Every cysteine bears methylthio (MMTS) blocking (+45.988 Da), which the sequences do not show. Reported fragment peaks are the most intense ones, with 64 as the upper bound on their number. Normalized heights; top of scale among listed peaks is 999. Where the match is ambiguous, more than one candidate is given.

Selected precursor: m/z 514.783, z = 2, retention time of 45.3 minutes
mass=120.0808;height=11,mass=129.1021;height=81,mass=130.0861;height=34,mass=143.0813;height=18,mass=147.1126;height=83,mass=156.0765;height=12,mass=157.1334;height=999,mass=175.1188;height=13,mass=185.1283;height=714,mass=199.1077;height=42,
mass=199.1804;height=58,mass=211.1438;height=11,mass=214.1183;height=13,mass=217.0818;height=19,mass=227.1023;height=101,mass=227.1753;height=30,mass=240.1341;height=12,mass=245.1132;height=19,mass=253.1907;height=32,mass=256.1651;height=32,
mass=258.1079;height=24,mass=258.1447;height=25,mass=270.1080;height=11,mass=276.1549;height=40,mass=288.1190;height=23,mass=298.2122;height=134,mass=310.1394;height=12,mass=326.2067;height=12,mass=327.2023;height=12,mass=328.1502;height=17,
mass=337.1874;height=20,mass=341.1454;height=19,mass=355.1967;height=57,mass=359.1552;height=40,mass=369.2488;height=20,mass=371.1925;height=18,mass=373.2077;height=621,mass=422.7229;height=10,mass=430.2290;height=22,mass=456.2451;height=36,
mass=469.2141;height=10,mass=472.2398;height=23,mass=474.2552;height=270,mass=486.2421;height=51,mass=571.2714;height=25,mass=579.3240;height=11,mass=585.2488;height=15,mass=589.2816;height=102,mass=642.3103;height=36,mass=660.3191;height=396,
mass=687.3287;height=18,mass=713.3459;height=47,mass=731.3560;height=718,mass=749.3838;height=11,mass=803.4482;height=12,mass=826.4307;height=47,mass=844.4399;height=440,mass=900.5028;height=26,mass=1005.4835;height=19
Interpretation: ALLAADTPEK
Estimated confidence: 99%
Elemental formula: C45H77N11O16; Share of listed intensity explained: 93%; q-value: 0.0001; Stretches of unproven order: A1-L2
Fragment annotation:
- 157.1334: a_2
- 731.3560: y_7
- 185.1283: b_2
- 373.2077: y_3
- 844.4399: y_8
- 660.3191: y_6
- 474.2552: y_4
- 298.2122: b_3
- 589.2816: y_5
- 227.1023: internal-PE
- 147.1126: y_1
- 129.1021: y_1-H2O
- 199.1804: internal-LL-CO
- 355.1967: y_3-H2O
- 713.3459: y_7-H2O
- 826.4307: y_8-H2O
- 199.1077: internal-TP
- 359.1552: internal-AADT
- 276.1549: y_2
- 456.2451: y_4-H2O
- 642.3103: y_6-H2O
- 130.0861: y_1-NH3
- 256.1651: internal-LAA
- 227.1753: internal-LL
- 258.1447: y_2-H2O
- 571.2714: y_5-H2O
- 258.1079: internal-AAD
- 288.1190: internal-ADT
- 369.2488: b_4
- 217.0818: internal-DT
- 371.1925: internal-LAAD
- 143.0813: internal-AA
- 328.1502: internal-TPE
- 310.1394: internal-TPE-H2O
- 270.1080: internal-ADT-H2O
- 422.7229: y_8++

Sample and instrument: Species of origin: Marchantia polymorpha. enzyme=trypsin. For these measurements the instrument was Orbitrap Exploris 480 and fragmentation was done by HCD.